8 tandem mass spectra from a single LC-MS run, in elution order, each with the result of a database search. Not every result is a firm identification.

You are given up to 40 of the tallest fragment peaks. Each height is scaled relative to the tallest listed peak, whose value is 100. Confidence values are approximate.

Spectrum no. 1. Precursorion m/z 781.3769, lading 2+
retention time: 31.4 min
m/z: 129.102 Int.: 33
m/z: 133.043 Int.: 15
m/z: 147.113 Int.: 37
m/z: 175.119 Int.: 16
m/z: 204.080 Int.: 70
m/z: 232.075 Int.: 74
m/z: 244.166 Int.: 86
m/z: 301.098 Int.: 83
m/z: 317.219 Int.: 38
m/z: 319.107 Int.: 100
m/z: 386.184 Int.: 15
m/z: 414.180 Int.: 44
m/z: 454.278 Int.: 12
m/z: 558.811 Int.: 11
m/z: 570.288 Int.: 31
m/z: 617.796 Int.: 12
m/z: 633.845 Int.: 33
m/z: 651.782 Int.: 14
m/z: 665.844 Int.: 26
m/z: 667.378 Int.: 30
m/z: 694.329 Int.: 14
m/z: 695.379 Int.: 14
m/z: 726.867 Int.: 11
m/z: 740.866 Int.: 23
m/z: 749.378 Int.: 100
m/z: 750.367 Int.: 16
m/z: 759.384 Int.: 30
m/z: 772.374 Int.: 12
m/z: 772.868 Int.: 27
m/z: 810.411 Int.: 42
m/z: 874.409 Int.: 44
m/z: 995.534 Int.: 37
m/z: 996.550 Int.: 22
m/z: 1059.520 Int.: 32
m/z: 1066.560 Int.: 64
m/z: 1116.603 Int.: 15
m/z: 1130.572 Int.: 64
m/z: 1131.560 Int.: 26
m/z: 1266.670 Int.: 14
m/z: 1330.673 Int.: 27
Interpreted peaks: b3+ = 319.107, precursor-CH4SO++ = 749.378, b3-H2O+ = 301.098, b2+ = 232.075, a2+ = 204.080, y10+ = 1130.572, y10-CH4SO+ = 1066.560, b8+ = 874.409, b4-H2O+ = 414.180, y8-CH4SO+ = 810.411, y3+ = 317.219, y9-CH4SO+ = 995.534, y1+ = 147.113, y1-H2O+ = 129.102, y12-CH4SO++ = 633.845, y9+ = 1059.520, y7+ = 759.384, y12+ = 1330.673, precursor-NH3++ = 772.868, y12++ = 665.844, a1+ = 133.043, b12++ = 651.782, y7-CH4SO+ = 695.379, precursor-H2O++ = 772.374, y4+ = 454.278
Suggested sequence: C[Carbamidomethyl]ASIAK[Carbamidomethyl]DAM[Oxidation]SHGLK
Assignment confidence: likely, 75%
Competing matches: none in contention
Precursor neutral mass: 1560.739 Da

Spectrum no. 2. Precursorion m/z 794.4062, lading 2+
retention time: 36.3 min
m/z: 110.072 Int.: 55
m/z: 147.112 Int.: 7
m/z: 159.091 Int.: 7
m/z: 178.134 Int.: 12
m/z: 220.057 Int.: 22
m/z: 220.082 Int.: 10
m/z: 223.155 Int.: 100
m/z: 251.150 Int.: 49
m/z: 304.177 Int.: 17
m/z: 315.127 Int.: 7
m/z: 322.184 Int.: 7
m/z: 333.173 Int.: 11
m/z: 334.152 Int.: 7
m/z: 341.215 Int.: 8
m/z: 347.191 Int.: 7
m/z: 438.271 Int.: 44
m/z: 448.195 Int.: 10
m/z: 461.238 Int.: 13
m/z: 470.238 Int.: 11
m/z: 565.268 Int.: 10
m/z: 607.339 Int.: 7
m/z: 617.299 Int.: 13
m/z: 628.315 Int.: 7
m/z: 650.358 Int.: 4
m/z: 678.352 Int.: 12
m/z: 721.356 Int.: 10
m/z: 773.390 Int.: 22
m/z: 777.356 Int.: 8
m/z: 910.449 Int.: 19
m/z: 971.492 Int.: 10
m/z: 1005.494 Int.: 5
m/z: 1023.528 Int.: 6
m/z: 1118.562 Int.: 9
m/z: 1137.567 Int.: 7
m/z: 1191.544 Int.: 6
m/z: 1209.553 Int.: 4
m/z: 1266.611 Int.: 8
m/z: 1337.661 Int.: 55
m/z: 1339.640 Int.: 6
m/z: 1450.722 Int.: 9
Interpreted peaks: a2+ = 223.155, y12+ = 1337.661, imm. H = 110.072, b2+ = 251.150, y7+ = 773.390, y8+ = 910.449, b3-H2O+ = 304.177, y5+ = 617.299, b6+ = 678.352, y4+ = 470.238, y3+ = 333.173, b5+ = 565.268, b13++ = 721.356, b9+ = 971.492, b10+ = 1118.562, y13+ = 1450.722, y11+ = 1266.611, y1+ = 147.112, y10+ = 1137.567, b11++ = 628.315, internal AEN = 315.127, b3+ = 322.184, y9+ = 1023.528, a6+ = 650.358
Suggested sequence: HIAENIHGVFHADK
Assignment confidence: near certain, 99%
Competing matches: none in contention
Backbone bonds with an ion: 11 of 13
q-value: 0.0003
Species: Drosophila melanogaster
Precursor neutral mass: 1586.798 Da
Residues the ladder does not order: G8-V9, A12-D13

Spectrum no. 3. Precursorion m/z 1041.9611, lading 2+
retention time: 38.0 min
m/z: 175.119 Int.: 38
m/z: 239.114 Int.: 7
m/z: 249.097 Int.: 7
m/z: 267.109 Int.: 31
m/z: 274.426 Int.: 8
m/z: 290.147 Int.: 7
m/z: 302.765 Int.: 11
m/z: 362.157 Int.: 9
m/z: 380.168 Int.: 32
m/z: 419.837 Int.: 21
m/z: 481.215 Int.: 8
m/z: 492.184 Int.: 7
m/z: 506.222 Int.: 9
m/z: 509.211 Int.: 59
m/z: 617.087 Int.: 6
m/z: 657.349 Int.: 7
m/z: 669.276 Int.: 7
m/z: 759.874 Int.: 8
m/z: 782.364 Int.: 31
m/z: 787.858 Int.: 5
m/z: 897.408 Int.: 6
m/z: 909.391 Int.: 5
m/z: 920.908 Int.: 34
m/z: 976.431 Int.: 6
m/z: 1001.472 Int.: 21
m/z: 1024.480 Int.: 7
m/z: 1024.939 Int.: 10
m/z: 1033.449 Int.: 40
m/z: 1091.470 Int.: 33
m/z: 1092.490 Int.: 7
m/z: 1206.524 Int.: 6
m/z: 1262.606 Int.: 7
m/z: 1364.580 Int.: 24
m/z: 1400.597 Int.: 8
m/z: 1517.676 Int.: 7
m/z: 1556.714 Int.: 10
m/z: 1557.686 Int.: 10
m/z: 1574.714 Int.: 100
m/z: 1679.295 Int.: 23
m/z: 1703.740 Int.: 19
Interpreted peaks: y13+ = 1574.714, b4+ = 509.211, precursor-NH3++ = 1033.449, y1+ = 175.119, y15++ = 920.908, y8+ = 1091.470, b3+ = 380.168, y6+ = 782.364, internal HE = 267.109, y11+ = 1364.580, y14+ = 1703.740, y13-H2O+ = 1556.714, y13-NH3+ = 1557.686, b3-H2O+ = 362.157, y4+ = 506.222, a4+ = 481.215, internal HE-H2O = 249.097, y2+ = 290.147, internal HE-CO = 239.114, b4-NH3+ = 492.184, y5+ = 669.276, y16-NH3++ = 976.431, y9+ = 1206.524, y7+ = 897.408, y13++ = 787.858
Suggested sequence: NQHEPISADH[Carbamidomethyl]DLYSEDR
Assignment confidence: likely, 75%
Competing matches: none in contention
Precursor neutral mass: 2081.908 Da

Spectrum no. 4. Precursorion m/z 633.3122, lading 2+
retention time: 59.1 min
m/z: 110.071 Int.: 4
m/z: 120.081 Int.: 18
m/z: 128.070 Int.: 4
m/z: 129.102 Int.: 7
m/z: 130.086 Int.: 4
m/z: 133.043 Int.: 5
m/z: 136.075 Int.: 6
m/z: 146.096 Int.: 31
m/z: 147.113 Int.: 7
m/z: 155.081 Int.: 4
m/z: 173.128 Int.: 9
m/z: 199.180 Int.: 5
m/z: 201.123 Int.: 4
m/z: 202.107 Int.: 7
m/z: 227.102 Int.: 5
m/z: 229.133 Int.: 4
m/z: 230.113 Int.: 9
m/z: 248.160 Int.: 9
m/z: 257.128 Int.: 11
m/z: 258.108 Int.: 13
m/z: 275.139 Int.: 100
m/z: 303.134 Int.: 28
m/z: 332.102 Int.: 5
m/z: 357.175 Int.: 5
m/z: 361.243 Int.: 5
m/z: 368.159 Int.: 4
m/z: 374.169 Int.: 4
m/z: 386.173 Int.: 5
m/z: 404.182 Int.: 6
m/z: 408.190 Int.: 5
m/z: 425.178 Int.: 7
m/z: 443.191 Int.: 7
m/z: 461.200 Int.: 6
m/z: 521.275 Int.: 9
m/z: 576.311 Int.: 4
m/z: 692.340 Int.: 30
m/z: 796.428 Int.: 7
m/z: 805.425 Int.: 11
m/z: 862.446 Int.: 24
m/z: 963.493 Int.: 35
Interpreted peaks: a2+ = 275.139, y9+ = 963.493, y6+ = 692.340, b2+ = 303.134, y8+ = 862.446, imm. F = 120.081, y7+ = 805.425, y2+ = 248.160, y4+ = 521.275, y1+ = 147.113, b4-H2O+ = 443.191, y1-H2O+ = 129.102, b3+ = 404.182, b4+ = 461.200, b3-H2O+ = 386.173, internal GNC[Carbamidomethyl] = 332.102, imm. C(cam) = 133.043, y3+ = 361.243, y1-NH3+ = 130.086, a1+ = 128.070
Suggested sequence: [Delta:H(2)C(2)]-EFTGLGNC[Carbamidomethyl]LTK
Assignment confidence: very likely, 85%
Competing matches: none in contention
Backbone bonds with an ion: 8 of 10
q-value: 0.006
Species: Drosophila melanogaster
Precursor neutral mass: 1264.610 Da
Residues the ladder does not order: E1-F2, G6-N7

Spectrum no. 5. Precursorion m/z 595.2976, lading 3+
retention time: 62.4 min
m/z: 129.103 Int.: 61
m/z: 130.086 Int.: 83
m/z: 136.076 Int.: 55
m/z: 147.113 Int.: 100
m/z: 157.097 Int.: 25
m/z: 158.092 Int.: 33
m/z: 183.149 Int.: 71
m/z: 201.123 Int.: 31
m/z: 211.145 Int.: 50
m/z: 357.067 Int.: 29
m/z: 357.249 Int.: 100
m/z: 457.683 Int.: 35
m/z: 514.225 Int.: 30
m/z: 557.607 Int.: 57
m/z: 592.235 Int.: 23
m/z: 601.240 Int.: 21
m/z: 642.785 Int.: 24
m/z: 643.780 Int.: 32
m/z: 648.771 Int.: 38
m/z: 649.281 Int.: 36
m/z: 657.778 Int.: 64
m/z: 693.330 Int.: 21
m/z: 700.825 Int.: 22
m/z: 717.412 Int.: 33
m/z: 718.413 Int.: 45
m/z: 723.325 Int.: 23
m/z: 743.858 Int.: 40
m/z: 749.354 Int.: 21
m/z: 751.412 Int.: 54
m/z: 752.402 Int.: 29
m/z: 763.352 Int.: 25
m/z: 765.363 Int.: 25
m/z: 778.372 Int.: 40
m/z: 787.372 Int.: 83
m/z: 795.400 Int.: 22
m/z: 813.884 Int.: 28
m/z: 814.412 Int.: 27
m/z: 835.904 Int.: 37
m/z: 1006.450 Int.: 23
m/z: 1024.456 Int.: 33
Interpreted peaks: y1+ = 147.113, y3+ = 357.249, y15++ = 787.372, y1-NH3+ = 130.086, a2+ = 183.149, y1-H2O+ = 129.103, y16+++ = 557.607, b2+ = 211.145, y14++ = 743.858, y7-NH3+ = 778.372, y16++ = 835.904, y10+ = 1024.456, internal SL = 201.123, y10-H2O+ = 1006.450, y7+ = 795.400, y13++ = 693.330
Suggested sequence: LPSTTFIGGDEASLPLK + a calcium ion in place of two protons (+37.947 Da) (site open)
Assignment confidence: very likely, 90%
Competing matches: none in contention
Species: Drosophila melanogaster
Precursor neutral mass: 1782.871 Da

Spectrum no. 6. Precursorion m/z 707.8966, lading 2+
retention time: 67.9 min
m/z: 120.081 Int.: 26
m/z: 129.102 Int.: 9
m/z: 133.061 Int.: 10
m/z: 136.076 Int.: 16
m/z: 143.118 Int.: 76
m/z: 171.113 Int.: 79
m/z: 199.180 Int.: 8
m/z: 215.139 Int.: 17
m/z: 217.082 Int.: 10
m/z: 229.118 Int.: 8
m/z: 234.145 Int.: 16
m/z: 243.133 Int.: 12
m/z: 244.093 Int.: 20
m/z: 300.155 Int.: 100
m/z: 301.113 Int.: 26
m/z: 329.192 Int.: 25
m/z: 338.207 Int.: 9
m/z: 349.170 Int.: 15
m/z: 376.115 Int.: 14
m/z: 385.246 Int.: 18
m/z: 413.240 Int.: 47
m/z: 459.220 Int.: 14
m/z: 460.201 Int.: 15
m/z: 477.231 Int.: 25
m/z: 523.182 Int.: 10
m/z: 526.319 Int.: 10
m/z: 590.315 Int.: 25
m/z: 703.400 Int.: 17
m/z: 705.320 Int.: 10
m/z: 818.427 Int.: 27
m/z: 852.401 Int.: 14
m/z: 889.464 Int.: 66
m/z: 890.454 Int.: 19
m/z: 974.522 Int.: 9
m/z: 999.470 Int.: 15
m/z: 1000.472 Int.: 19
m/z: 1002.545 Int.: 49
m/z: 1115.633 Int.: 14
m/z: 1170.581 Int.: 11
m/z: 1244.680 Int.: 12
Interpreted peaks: b3+ = 300.155, b2+ = 171.113, a2+ = 143.118, y8+ = 889.464, y9+ = 1002.545, b4+ = 413.240, y7+ = 818.427, y4+ = 477.231, y5+ = 590.315, internal QN[Deamidated] = 244.093, a4+ = 385.246, y6+ = 703.400, internal EI-CO = 215.139, y2+ = 234.145, y4-NH3+ = 460.201, y3+ = 349.170, y10+ = 1115.633, y4-H2O+ = 459.220, internal EI = 243.133, y11+ = 1244.680, b5+ = 526.319, y1-H2O+ = 129.102, internal VE = 229.118
Suggested sequence: AVEILADIIQN[Deamidated]SK
Assignment confidence: near certain, 98%
Competing matches: none in contention
Backbone bonds with an ion: 10 of 12
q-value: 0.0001
Species: Drosophila melanogaster
Precursor neutral mass: 1413.779 Da
Residues the ladder does not order: A1-V2, S12-K13

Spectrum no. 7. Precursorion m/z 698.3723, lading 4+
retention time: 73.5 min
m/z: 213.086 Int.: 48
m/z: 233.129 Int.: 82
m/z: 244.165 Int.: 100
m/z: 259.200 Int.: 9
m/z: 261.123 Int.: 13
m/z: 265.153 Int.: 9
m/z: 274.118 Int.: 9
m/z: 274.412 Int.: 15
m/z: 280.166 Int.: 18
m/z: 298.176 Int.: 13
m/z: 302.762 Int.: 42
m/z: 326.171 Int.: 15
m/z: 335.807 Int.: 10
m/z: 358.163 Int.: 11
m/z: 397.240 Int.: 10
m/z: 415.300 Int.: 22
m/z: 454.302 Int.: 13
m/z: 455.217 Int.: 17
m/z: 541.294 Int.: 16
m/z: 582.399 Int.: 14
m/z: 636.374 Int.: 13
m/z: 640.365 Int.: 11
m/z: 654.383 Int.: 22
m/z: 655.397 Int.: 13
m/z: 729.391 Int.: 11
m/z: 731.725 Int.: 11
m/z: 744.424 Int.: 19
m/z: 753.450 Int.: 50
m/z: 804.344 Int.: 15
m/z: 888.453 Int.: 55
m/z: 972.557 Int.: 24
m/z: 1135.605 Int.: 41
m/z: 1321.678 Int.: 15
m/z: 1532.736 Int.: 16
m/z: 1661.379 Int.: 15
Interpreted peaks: y2+ = 244.165, internal PY-CO = 233.129, y14++ = 888.453, b8+ = 753.450, internal PD = 213.086, y9+ = 1135.605, y8+ = 972.557, b7+ = 654.383, internal PVT-H2O = 280.166, internal PDLE = 455.217, internal PVTVSG = 541.294, y10+ = 1321.678, internal PDL = 326.171, y5+ = 582.399, y4+ = 454.302, b7-H2O+ = 636.374, internal PVT = 298.176, internal PY = 261.123, internal DLE = 358.163
Suggested sequence: IPVTVSGVPYPDLEWYFQDKPIPK with an M+2 precursor
Assignment confidence: very likely, 90%
Competing matches: none in contention
Backbone bonds with an ion: 9 of 23
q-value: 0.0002
Species: Drosophila melanogaster
Precursor neutral mass: 2789.460 Da (M+2 peak)
Residues the ladder does not order: I1-G7, P9-Y10, P11-E14, F17-D19, P21-I22, P23-K24

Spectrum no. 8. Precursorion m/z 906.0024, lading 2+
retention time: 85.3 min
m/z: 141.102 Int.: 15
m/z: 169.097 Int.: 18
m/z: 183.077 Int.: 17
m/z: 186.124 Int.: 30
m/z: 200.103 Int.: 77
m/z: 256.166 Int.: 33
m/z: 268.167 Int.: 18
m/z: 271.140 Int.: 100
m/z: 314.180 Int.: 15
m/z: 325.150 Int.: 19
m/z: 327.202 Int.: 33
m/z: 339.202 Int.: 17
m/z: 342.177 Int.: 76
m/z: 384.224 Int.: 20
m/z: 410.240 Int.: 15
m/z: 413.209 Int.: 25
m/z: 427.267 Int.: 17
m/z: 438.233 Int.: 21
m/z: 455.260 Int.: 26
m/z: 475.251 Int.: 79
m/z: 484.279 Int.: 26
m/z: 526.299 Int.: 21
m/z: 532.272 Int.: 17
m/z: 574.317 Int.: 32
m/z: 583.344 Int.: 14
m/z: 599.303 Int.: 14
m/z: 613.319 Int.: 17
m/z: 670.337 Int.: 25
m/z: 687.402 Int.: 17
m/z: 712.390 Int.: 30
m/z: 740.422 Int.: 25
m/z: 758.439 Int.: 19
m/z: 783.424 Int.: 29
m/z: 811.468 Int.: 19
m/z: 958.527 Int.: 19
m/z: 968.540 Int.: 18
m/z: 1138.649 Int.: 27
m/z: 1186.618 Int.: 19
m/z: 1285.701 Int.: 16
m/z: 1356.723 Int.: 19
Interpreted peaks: b3+ = 271.140, y4+ = 475.251, b2+ = 200.103, b4+ = 342.177, internal AAI = 256.166, internal AAIA = 327.202, y5+ = 574.317, b5+ = 455.260, y7-H2O+ = 740.422, b5-NH3+ = 438.233, b6+ = 526.299, internal QAAI = 384.224, y9+ = 958.527, y13+ = 1356.723, b4-NH3+ = 325.150, y7+ = 758.439, y11+ = 1186.618, y6+ = 687.402, b2-NH3+ = 183.077, a5+ = 427.267, y12+ = 1285.701, a4+ = 314.180
Suggested sequence: AQAAIAVEVAEALVK[Carbamidomethyl]AAE
Assignment confidence: likely, 70%
Competing matches: none in contention
Precursor neutral mass: 1809.990 Da

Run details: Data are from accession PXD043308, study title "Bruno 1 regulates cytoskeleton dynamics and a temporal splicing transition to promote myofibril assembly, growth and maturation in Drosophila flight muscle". The sample was obtained from Drosophila melanogaster. Sample conditions: material: flight muscle. Proteins were proteolysed with trypsin. Spectra were acquired by HCD fragmentation; the instrument was Q Exactive HF.